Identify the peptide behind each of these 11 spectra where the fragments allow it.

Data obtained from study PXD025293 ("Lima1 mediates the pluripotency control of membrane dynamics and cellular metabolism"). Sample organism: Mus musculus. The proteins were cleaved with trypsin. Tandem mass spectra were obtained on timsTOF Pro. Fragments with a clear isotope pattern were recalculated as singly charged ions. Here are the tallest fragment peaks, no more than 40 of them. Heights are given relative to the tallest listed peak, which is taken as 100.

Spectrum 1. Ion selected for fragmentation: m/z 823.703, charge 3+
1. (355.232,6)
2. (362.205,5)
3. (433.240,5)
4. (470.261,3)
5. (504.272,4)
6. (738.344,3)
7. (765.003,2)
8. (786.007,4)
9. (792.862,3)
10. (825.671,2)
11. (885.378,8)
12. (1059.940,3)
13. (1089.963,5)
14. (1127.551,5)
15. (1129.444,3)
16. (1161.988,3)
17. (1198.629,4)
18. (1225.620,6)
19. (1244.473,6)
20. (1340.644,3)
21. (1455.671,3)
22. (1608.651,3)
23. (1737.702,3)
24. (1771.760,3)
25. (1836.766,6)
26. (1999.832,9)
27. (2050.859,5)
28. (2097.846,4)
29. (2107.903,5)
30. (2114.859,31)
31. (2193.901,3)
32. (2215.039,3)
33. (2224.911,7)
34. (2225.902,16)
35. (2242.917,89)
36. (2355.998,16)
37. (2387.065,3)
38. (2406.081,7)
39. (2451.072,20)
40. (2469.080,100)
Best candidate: ILQDYVEHQVDDEM(+15.99)M(+15.99)SAASQK
P(correct): 0.99
Other possibilities: none close
Monoisotopic mass: 2468.0836 Da
Bonds covered: 16 of 20
Peak labels:
mz,ion
362.205,y3
433.240,y4
504.272,y5
738.344,y7
885.378,y8
1129.444,y10
1244.473,y11
1608.651,y14
1737.702,y15
1836.766,y16
1999.832,y17
2114.859,y18
2242.917,y19
2355.998,y20
786.007,y20+++
355.232,b3
470.261,b4
1225.620,b10
1340.644,b11
1455.671,b12
792.862,b13++
2107.903,b18
1161.988,b20++
2050.859,y18-CH4SO
2097.846,y18-NH3
2224.911,y19-H2O
2225.902,y19-NH3
2469.080,precursor

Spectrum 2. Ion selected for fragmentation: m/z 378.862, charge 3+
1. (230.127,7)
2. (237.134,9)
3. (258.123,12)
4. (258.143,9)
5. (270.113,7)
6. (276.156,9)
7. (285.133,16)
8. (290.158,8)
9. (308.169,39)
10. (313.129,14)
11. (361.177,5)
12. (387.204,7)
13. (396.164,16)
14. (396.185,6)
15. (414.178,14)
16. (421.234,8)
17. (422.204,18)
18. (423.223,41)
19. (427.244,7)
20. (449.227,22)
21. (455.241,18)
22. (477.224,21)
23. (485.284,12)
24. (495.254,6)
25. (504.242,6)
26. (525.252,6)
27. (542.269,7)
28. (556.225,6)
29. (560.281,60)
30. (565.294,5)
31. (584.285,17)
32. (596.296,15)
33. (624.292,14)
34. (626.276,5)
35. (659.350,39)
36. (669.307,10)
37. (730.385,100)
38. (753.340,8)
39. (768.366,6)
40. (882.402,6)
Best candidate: FAWAVHFEK
P(correct): 0.99
Other possibilities: none close
Monoisotopic mass: 1133.5658 Da
Bonds covered: 5 of 8
Peak labels:
mz,ion
276.156,y2
423.223,y3
560.281,y4
659.350,y5
730.385,y6
258.143,y2-H2O
542.269,y4-H2O
230.127,AW-CO internal
237.134,VH internal
258.123,AW internal
285.133,HF internal
308.169,AVH internal
396.164,HFE-H2O internal
414.178,HFE internal
455.241,AVHF internal

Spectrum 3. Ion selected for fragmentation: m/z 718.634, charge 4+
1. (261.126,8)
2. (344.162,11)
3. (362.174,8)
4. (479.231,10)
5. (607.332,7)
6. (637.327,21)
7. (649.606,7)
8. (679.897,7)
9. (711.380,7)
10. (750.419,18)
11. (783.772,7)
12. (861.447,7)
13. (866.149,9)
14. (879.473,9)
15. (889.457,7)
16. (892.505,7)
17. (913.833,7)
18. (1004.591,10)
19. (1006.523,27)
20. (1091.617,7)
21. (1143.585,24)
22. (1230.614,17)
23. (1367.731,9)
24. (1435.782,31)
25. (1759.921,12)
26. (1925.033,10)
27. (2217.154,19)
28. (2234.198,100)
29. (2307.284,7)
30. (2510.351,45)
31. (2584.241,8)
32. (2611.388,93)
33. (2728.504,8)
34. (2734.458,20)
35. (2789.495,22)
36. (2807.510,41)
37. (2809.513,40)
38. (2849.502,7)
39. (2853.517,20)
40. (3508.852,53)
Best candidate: M(+15.99)LTYLPGRPIAEVAISHQQLYEIGR
P(correct): 0.90
Other possibilities: none close
Monoisotopic mass: 2870.5113 Da
Bonds covered: 8 of 24
Peak labels:
mz,ion
637.327,y5
750.419,y6
1006.523,y8
1143.585,y9
1230.614,y10
2234.198,y20
2510.351,y22
2611.388,y23
261.126,b2
362.174,b3
861.447,y7-NH3
344.162,b3-H2O
2217.154,b20-H2O

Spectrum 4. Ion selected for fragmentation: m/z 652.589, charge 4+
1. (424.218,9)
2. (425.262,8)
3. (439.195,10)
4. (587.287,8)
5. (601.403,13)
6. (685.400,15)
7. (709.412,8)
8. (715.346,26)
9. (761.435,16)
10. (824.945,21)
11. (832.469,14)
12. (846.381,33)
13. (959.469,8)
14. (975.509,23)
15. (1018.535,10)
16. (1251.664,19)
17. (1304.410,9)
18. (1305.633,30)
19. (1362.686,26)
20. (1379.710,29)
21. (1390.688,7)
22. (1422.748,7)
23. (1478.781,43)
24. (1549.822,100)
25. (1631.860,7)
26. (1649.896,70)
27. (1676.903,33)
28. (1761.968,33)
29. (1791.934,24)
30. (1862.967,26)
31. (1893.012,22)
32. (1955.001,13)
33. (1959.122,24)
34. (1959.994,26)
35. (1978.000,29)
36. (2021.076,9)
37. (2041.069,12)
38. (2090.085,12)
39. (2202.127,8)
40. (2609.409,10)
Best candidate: LYFYQMLVAVQYLHENGIIHR
P(correct): 0.90
Other possibilities: none close
Monoisotopic mass: 2606.3468 Da
Bonds covered: 12 of 20
Peak labels:
mz,ion
425.262,y3
709.412,y6
975.509,y8
1251.664,y10
1379.710,y11
1478.781,y12
1549.822,y13
824.945,y14++
1761.968,y15
1893.012,y16
2021.076,y17
424.218,b3
587.287,b4
715.346,b5
846.381,b6
959.469,b7
1362.686,y11-NH3
1631.860,y14-NH3
439.195,FYQ internal

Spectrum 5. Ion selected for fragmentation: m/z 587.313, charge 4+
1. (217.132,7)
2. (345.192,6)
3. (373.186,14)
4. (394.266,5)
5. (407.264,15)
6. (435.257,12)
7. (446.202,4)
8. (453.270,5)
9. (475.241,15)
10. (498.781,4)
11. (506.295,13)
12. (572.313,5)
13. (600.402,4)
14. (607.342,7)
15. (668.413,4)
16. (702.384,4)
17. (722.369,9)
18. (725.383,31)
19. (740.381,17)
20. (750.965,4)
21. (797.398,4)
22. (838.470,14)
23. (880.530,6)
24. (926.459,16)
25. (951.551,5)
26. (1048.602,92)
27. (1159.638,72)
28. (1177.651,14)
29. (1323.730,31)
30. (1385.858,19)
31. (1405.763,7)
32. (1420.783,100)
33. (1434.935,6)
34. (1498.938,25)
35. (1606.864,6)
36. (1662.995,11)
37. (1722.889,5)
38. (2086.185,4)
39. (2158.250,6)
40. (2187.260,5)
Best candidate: EPLLATDWPFQPLIHLYHR
P(correct): 0.99
Other possibilities: none close
Monoisotopic mass: 2345.2321 Da
Bonds covered: 9 of 18
Peak labels:
mz,ion
475.241,y3
725.383,y5
838.470,y6
951.551,y7
1048.602,y8
1323.730,y10
1420.783,y11
1606.864,y12
453.270,b4
740.381,b7
926.459,b8
1159.638,y9-NH3
702.384,y11-NH3++
435.257,b4-H2O
506.295,b5-H2O
607.342,b6-H2O
722.369,b7-H2O
373.186,PFQ internal

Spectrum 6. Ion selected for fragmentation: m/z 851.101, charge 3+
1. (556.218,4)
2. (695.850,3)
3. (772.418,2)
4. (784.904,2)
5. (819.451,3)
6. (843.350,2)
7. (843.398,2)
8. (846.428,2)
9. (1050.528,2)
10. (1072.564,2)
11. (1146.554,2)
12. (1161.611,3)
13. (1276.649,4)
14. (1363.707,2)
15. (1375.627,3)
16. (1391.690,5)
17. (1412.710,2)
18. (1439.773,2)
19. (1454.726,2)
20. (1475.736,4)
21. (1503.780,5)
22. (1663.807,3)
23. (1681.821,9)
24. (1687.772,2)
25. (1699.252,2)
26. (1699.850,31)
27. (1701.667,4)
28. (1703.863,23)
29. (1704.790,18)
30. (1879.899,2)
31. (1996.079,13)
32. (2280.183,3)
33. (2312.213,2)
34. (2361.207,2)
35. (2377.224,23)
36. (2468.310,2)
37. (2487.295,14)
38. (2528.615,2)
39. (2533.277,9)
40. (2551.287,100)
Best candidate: SSPHM(+15.99)PLLIFHNIC(+57.02)FSPANKPK
P(correct): 0.90
Other possibilities: none close
Monoisotopic mass: 2550.2876 Da
Bonds covered: 8 of 21
Peak labels:
mz,ion
1161.611,y10
1412.710,y12
1996.079,y17
2280.183,y19
2377.224,y20
556.218,b5
1276.649,b11
695.850,b12++
1503.780,b13
1663.807,b14
1439.773,b13-CH4SO
1879.899,b16-H2O
2551.287,precursor

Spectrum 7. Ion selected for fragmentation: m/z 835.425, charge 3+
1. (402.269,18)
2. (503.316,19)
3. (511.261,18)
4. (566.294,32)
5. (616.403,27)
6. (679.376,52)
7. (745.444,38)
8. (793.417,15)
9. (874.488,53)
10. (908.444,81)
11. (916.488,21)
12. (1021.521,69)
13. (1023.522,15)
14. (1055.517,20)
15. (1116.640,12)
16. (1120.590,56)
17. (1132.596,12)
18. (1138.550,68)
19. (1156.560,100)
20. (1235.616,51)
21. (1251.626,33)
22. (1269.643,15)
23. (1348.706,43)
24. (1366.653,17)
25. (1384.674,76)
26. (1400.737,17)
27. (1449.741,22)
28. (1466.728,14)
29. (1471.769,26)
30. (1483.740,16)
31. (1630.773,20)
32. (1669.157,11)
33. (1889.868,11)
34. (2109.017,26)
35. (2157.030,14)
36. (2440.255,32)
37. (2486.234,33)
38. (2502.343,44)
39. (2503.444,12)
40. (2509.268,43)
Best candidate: THVDILNDFTLDVM(+15.99)EELTALAK
P(correct): 0.99
Other possibilities: none close
Monoisotopic mass: 2503.2516 Da
Bonds covered: 14 of 21
Peak labels:
mz,ion
402.269,y4
503.316,y5
616.403,y6
745.444,y7
874.488,y8
1021.521,y9
511.261,y9++
1120.590,y10
1235.616,y11
1348.706,y12
1449.741,y13
566.294,b5
679.376,b6
793.417,b7
908.444,b8
1055.517,b9
1156.560,b10
1269.643,b11
1384.674,b12
1483.740,b13
1630.773,b14
1138.550,b10-H2O
1251.626,b11-H2O
1366.653,b12-H2O

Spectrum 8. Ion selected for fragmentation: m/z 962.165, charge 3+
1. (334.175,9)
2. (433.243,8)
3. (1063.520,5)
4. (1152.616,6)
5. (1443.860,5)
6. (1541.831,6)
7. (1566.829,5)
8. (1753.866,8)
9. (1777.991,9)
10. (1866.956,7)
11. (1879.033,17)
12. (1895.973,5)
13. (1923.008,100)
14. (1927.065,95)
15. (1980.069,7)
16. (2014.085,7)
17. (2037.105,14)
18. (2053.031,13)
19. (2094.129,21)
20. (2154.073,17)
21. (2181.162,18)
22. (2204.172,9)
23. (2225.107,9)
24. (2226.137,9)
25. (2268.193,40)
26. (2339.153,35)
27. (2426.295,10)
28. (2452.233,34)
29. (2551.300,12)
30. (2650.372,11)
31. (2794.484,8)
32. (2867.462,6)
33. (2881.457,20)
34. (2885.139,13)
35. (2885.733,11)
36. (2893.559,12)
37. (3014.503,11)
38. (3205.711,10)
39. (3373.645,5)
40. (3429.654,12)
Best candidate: YAVVLNATWLVNSAAHLYGYRPYDK
P(correct): 0.90
Other possibilities: none close
Monoisotopic mass: 2883.4708 Da
Bonds covered: 9 of 24
Peak labels:
mz,ion
1753.866,y15
1866.956,y16
2053.031,y17
2154.073,y18
2225.107,y19
2339.153,y20
2452.233,y21
2551.300,y22
2650.372,y23
334.175,b3
433.243,b4

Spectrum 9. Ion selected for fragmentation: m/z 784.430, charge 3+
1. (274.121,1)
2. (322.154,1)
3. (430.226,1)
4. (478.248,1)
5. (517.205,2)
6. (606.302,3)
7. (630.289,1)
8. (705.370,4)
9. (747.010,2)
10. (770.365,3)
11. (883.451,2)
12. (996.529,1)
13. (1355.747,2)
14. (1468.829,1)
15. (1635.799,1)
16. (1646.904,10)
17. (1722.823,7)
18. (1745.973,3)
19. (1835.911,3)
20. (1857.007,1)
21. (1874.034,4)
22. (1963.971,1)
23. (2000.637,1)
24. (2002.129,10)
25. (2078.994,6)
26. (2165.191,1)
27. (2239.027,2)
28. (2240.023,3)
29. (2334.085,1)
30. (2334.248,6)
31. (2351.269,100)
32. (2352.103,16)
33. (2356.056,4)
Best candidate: FC(+57.02)QGVLILKISLC(+57.02)NVQRM(+15.99)R
P(correct): 0.60
Other possibilities: none close
Peak labels:
mz,ion
322.154,y2
478.248,y3
606.302,y4
705.370,y5
1646.904,b14
1745.973,b15
1874.034,b16
1857.007,b16-NH3

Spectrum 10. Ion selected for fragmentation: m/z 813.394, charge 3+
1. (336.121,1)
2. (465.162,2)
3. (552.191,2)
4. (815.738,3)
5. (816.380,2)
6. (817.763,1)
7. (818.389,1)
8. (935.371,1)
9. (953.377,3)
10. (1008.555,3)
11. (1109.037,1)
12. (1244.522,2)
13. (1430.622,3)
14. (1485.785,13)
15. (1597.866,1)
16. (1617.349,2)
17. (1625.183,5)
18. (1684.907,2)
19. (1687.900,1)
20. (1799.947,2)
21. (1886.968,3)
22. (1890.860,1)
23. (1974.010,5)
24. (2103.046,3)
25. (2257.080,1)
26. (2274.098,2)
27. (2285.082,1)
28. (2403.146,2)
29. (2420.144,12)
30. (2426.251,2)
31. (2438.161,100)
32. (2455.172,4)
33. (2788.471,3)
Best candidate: YGDESSNSLPGHSVALC(+57.02)LSVAFK
P(correct): 0.90
Other possibilities: none close
Monoisotopic mass: 2437.1584 Da
Bonds covered: 7 of 22
Peak labels:
mz,ion
1008.555,y9
1485.785,y14
1799.947,y17
1886.968,y18
1974.010,y19
2103.046,y20
336.121,b3
465.162,b4
552.191,b5
953.377,b9
1244.522,b12
1430.622,b14
2257.080,y22-H2O
935.371,b9-H2O
2438.161,precursor

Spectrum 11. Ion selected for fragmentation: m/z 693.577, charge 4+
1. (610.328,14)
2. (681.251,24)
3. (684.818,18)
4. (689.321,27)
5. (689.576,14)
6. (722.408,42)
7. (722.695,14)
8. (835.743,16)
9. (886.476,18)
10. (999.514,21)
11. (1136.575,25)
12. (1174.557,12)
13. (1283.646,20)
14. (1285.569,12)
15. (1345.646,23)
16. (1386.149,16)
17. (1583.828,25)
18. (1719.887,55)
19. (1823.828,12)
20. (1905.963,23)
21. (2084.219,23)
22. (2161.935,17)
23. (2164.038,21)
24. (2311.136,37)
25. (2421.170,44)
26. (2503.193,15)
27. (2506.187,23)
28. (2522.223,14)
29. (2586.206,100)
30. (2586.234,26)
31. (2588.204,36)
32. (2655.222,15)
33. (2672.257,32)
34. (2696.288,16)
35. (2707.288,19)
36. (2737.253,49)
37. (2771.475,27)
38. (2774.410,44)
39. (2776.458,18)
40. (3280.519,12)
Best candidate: GQM(+15.99)EEQFWHSVLFHNYLDYLAK
P(correct): 0.90
Other possibilities: none close
Monoisotopic mass: 2770.2850 Da
Bonds covered: 7 of 21
Peak labels:
mz,ion
722.408,y6
999.514,y8
1136.575,y9
1283.646,y10
1719.887,y14
1905.963,y15
2586.206,y20
2421.170,y19-H2O
2522.223,y20-CH4SO
689.321,precursor-NH3++++
1386.149,precursor++
689.576,precursor-NH3++++ M+1